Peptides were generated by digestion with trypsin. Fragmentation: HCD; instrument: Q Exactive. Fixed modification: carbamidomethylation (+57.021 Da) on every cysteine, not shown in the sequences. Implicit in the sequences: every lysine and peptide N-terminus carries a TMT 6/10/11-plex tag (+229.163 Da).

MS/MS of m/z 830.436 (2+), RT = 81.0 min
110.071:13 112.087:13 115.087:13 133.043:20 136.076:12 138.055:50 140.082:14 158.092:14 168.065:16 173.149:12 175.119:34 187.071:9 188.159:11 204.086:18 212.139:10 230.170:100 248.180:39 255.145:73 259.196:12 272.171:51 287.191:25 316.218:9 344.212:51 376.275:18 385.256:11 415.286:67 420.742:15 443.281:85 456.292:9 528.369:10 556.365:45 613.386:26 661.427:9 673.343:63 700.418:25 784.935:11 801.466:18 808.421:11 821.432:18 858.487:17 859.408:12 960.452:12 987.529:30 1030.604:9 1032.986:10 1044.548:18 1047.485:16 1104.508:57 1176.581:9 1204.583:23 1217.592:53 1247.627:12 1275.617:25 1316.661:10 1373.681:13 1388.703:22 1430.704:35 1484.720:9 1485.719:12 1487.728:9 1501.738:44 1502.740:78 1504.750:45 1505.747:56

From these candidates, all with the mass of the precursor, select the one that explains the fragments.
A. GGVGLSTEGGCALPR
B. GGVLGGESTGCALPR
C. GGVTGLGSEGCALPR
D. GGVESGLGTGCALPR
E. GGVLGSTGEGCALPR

E, i.e. GGVLGSTGEGCALPR. Count of matched b and y ions: 22 for A, 20 for B, 17 for C, 16 for D and 25 for E.

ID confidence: 99%
Annotation:
112.087: immonium R-NH3
133.043: immonium C(cam)
158.092: y1-NH3
175.119: y1
187.071: internal GE
230.170: whole tag
255.145: y2-NH3
259.196: a1
272.171: y2
287.191: b1
316.218: a2
344.212: b2
385.256: y3
415.286: a3
443.281: b3
456.292: y4
528.369: a4
556.365: b4
613.386: b5
673.343: y6
700.418: b6
801.466: b7
821.432: parent-H2O++
858.487: b8
859.408: y8
960.452: y9
987.529: b9
1044.548: b10
1047.485: y10
1104.508: y11
1176.581: a11
1204.583: b11
1217.592: y12
1247.627: a12
1275.617: b12
1316.661: y13
1373.681: y14
1388.703: b13